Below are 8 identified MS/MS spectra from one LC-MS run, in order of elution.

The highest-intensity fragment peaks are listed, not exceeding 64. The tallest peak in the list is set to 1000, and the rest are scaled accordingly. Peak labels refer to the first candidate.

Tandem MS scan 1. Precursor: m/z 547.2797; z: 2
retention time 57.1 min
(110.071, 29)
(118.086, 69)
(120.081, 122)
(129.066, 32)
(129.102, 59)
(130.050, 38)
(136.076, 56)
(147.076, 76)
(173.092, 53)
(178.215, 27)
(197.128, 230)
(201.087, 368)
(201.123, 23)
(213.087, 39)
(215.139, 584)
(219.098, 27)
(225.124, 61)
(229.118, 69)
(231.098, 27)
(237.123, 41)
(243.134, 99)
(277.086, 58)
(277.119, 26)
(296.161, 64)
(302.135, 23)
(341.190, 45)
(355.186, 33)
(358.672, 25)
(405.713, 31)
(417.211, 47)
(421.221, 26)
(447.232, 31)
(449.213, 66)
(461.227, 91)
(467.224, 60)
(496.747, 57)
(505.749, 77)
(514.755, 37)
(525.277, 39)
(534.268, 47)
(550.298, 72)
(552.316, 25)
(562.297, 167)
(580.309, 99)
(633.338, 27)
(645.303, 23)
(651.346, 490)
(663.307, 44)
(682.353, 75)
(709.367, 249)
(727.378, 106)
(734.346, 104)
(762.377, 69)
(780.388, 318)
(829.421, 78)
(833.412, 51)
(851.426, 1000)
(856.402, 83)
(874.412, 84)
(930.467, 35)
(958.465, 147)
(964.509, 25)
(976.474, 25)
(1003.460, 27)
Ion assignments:
- y(7), 851.426
- a(2), 215.139
- y(5), 651.346
- internal-AE, 201.087
- y(6), 780.388
- b(8)-H2O, 958.465
- imm F, 120.081
- b(2), 243.134
- b(7)-H2O, 829.421
- b(6)-H2O, 682.353
- y(4), 550.298
- y(2)-H2O, 229.118
- y(6)-H2O, 762.377
- y(1), 118.086
- b(3)-H2O, 296.161
- b(2)-H2O, 225.124
- internal-AE-CO, 173.092
- y(7)-H2O, 833.412
- internal-ETRF, 534.268
- y(7)-H2O(2+), 417.211
- internal-ET-H2O, 213.087
- y(5)-H2O, 633.338
- internal-ET, 231.098
- internal-FE, 277.119
- y(8), 964.509
- b(8), 976.474
- internal-AET, 302.135
Interpretation: EIAETRFEV, confident
Modified residues: none | Organism: Homo sapiens | Stretches of unproven order: R6-E8

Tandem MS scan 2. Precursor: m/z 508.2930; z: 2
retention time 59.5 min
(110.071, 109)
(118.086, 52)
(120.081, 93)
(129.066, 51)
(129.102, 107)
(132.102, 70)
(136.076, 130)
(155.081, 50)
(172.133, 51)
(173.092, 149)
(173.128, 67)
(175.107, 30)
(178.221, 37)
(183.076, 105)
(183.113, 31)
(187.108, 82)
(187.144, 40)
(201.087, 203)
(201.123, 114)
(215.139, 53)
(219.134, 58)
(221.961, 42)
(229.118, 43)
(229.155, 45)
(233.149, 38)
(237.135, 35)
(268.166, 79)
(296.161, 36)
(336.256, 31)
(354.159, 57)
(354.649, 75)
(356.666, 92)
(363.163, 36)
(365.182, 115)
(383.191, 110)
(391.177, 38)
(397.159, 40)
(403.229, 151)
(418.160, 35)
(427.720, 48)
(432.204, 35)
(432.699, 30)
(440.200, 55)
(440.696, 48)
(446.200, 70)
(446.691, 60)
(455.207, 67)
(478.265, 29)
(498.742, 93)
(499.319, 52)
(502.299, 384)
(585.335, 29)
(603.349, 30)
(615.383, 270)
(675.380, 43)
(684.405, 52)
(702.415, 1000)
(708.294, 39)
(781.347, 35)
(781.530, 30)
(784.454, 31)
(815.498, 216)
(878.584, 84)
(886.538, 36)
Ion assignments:
- y(6), 702.415
- y(4), 502.299
- y(5), 615.383
- y(7), 815.498
- b(2), 201.087
- y(3), 403.229
- a(2), 173.092
- internal-IS, 201.123
- b(4)-H2O, 383.191
- b(2)-H2O, 183.076
- internal-IS-CO, 173.128
- y(6)-H2O, 684.405
- y(1), 118.086
- y(2)-H2O, 229.118
- b(3)-H2O, 296.161
- y(8), 886.538
- internal-IS-H2O, 183.113
Interpretation: EAISLVREV, confident
Modified residues: none | Stretches of unproven order: R7-E8

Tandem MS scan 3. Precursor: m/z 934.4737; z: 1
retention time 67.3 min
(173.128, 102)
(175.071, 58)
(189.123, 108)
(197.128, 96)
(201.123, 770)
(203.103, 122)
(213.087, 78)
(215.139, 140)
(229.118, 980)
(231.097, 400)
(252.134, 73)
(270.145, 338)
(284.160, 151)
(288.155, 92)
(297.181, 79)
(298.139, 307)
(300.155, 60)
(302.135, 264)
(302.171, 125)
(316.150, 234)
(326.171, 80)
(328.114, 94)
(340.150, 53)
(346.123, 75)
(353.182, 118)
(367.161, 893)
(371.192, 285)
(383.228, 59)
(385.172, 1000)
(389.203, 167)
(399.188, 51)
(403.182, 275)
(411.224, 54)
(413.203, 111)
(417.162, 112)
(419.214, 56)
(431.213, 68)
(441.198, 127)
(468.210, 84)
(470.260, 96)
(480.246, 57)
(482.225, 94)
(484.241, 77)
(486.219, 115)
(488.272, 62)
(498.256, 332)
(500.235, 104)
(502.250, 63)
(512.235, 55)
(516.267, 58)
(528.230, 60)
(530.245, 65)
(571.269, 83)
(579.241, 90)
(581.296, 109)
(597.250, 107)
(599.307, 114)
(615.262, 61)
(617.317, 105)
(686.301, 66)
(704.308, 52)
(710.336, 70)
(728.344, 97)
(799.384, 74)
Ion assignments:
- b(4)-H2O, 385.172
- b(2), 229.118
- a(2), 201.123
- internal-TE, 231.097
- b(5)-H2O, 498.256
- b(4), 403.182
- internal-TEA, 302.135
- b(3), 316.150
- internal-SSIT, 389.203
- internal-SIT-H2O, 284.160
- internal-IT, 215.139
- internal-SIT, 302.171
- internal-TE-CO, 203.103
- b(6)-H2O, 599.307
- y(2), 189.123
- b(6), 617.317
- b(7)-H2O, 728.344
- internal-IT-H2O, 197.128
- a(3), 288.155
- internal-TE-H2O, 213.087
- b(8)-H2O, 799.384
- internal-SITE, 431.213
- a(5), 488.272
- y(3)-H2O, 300.155
- internal-SS, 175.071
- b(5), 516.267
- y(4), 419.214
Interpretation: DISSITEAV, confident
Modified residues: none | Organism: Homo sapiens | Stretches of unproven order: D1-I2, A8-V9

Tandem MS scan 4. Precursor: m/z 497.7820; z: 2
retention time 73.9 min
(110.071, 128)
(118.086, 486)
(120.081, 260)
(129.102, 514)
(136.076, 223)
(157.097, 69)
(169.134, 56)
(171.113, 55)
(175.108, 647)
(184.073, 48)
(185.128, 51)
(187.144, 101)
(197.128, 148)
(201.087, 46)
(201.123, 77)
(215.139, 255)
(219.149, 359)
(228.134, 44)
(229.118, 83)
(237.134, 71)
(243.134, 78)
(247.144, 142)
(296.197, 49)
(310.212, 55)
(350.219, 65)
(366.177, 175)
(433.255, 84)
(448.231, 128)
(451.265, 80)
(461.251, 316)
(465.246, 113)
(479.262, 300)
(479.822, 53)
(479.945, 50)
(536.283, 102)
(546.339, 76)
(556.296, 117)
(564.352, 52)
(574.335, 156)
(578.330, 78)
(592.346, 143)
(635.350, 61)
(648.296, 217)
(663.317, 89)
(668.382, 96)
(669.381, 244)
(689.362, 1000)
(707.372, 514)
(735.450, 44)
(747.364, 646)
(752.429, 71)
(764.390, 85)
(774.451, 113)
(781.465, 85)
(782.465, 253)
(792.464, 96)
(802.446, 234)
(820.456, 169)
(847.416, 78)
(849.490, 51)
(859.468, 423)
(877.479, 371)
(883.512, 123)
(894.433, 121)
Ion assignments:
- b(6)-H2O, 689.362
- y(2), 175.108
- b(6), 707.372
- y(1), 118.086
- b(8)-H2O, 859.468
- b(8), 877.479
- b(4)-H2O, 461.251
- b(4), 479.262
- a(2), 215.139
- b(7)-H2O, 802.446
- internal-HID, 366.177
- b(7), 820.456
- b(5)-H2O, 574.335
- b(5), 592.346
- imm H, 110.071
- internal-VHID, 465.246
- a(7), 792.464
- internal-ID, 229.118
- a(4), 451.265
- b(2), 243.134
- internal-ID-CO, 201.123
- internal-VH, 237.134
- y(7), 752.429
- y(2)-H2O, 157.097
- internal-LVH, 350.219
- y(6)-H2O, 635.350
- internal-LG, 171.113
- a(5), 564.352
Interpretation: ELVHIDLGV, confident
Modified residues: none | Organism: Homo sapiens | Stretches of unproven order: E1-L2, V3-H4

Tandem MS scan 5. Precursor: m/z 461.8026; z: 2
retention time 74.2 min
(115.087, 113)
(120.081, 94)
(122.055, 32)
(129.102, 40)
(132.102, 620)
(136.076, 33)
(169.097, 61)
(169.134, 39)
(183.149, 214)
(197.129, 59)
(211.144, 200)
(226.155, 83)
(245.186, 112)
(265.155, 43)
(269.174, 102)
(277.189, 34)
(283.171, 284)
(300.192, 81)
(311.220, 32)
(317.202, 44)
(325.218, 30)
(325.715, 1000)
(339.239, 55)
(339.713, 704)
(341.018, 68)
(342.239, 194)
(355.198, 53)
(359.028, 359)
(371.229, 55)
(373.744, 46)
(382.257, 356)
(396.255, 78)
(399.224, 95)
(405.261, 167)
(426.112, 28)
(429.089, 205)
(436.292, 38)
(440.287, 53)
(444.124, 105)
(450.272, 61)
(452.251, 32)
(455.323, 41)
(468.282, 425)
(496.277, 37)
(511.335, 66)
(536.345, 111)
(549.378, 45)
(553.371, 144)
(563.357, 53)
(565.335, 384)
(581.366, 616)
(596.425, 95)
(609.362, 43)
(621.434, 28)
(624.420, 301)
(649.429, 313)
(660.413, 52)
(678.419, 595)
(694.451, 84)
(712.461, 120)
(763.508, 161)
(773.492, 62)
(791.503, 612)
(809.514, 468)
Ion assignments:
- b(6)(2+), 339.713
- y(1), 132.102
- b(5), 581.366
- b(7), 791.503
- b(6), 678.419
- y(7), 809.514
- b(4), 468.282
- internal-PKELP, 565.335
- a(2), 183.149
- b(2), 211.144
- y(3), 342.239
- y(7)(2+), 405.261
- a(7), 763.508
- a(5), 553.371
- y(6), 712.461
- y(2), 245.186
- y(6)-H2O, 694.451
- internal-PK, 226.155
- b(7)(2+), 396.255
- b(7)-H2O, 773.492
- b(4)-H2O, 450.272
- internal-KEL, 371.229
- b(3), 339.239
- internal-PKE, 355.198
- b(5)-H2O, 563.357
- a(4), 440.287
- b(6)-H2O, 660.413
- y(4), 455.323
Interpretation: LPKELPLI, confident
Modified residues: none | Organism: Homo sapiens | Stretches of unproven order: none

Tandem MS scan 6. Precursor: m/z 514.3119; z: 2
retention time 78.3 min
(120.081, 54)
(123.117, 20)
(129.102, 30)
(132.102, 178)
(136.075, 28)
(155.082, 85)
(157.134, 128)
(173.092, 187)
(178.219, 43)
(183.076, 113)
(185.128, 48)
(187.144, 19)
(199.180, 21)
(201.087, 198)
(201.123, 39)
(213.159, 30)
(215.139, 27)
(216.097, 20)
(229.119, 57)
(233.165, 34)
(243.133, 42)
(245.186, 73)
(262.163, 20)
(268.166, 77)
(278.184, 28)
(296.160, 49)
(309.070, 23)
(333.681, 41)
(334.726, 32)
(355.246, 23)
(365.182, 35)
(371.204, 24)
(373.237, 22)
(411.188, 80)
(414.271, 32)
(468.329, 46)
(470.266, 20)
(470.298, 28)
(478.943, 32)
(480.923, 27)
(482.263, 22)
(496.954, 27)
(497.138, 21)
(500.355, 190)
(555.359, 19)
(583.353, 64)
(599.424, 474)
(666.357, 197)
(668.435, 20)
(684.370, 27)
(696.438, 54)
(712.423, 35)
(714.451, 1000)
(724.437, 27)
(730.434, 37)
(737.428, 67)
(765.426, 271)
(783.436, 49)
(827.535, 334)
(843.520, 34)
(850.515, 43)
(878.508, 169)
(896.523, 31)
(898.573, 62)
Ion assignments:
- y(6), 714.451
- y(5), 599.424
- y(7), 827.535
- b(7)-H2O, 765.426
- b(2), 201.087
- b(6)-H2O, 666.357
- y(4), 500.355
- a(2), 173.092
- y(1), 132.102
- b(8)-H2O, 878.508
- internal-AI-CO, 157.134
- b(2)-H2O, 183.076
- b(4)-H2O, 411.188
- y(2), 245.186
- y(8), 898.573
- internal-ID, 229.119
- y(6)-H2O, 696.438
- b(3)-H2O, 296.160
- b(7), 783.436
- internal-AI, 185.128
- internal-VRVL, 468.329
- b(6)-H2O(2+), 333.681
- internal-ID-CO, 201.123
- y(7)(2+), 414.271
- b(8), 896.523
- internal-VL, 213.159
- b(6), 684.370
- internal-DVR, 371.204
- internal-VRV, 355.246
Interpretation: EAIDVRVLL, confident
Modified residues: none | Organism: Homo sapiens | Stretches of unproven order: none

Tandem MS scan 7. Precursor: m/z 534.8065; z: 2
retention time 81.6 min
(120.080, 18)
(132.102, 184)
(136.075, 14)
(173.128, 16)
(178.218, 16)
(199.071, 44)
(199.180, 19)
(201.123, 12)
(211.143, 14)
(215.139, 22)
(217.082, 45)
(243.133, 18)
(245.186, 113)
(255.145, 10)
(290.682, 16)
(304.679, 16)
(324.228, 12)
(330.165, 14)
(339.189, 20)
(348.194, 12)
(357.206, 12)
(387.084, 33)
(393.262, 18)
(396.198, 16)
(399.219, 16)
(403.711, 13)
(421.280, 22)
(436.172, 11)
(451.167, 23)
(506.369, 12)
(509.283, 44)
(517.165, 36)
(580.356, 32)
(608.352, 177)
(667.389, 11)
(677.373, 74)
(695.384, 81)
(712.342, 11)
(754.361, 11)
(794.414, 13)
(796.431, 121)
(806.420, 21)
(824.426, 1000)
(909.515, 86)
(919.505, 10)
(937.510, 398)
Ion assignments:
- b(7), 824.426
- b(8), 937.510
- y(1), 132.102
- b(5), 608.352
- a(7), 796.431
- y(2), 245.186
- a(8), 909.515
- b(6), 695.384
- b(6)-H2O, 677.373
- internal-SE, 217.082
- internal-SE-H2O, 199.071
- b(4), 509.283
- a(5), 580.356
- internal-EL-CO, 215.139
- b(7)-H2O, 806.420
- b(6)-H2O(2+), 339.189
- internal-EL, 243.133
- b(3), 396.198
- b(5)(2+), 304.679
- internal-SEL, 330.165
- b(7)-H2O(2+), 403.711
- b(6)(2+), 348.194
- a(6), 667.389
- b(4)(2+), 255.145
- b(8)-H2O, 919.505
Interpretation: [-17.0265]-QQRLVSELI, confident
Modified residues: cyclisation to pyroglutamate on the N-terminus | Organism: Homo sapiens | Stretches of unproven order: Q1-R3

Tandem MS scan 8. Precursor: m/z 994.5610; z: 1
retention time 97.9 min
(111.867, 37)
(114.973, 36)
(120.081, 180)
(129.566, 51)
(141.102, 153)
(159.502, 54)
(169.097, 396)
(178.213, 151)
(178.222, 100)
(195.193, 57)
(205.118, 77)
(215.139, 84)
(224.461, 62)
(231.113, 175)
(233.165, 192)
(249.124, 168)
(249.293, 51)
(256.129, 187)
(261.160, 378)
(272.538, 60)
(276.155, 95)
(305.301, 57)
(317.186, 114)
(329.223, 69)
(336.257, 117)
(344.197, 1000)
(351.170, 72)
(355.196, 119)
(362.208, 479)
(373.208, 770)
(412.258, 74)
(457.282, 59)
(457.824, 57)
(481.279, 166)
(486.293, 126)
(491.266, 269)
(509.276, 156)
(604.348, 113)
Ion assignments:
- y(4), 373.208
- b(3), 362.208
- b(4)-H2O, 491.266
- internal-PAS, 256.129
- imm F, 120.081
- b(2), 249.124
- a(4), 481.279
- b(4), 509.276
- y(5), 486.293
- y(4)-H2O, 355.196
- b(5)-H2O, 604.348
- y(3), 276.155
- y(2), 205.118
Interpretation: FTIFLPASV, confident
Modified residues: none | Organism: Homo sapiens | Stretches of unproven order: F1-T2, S8-V9

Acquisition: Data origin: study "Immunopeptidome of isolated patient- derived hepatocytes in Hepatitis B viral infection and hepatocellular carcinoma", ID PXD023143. Species: Homo sapiens. Conditions of this sample: extract: HLA-I bound peptides (immunoprecipitation). The peptides were not produced by a protease digestion step. Note that the data were acquired on Orbitrap Fusion Lumos with HCD fragmentation.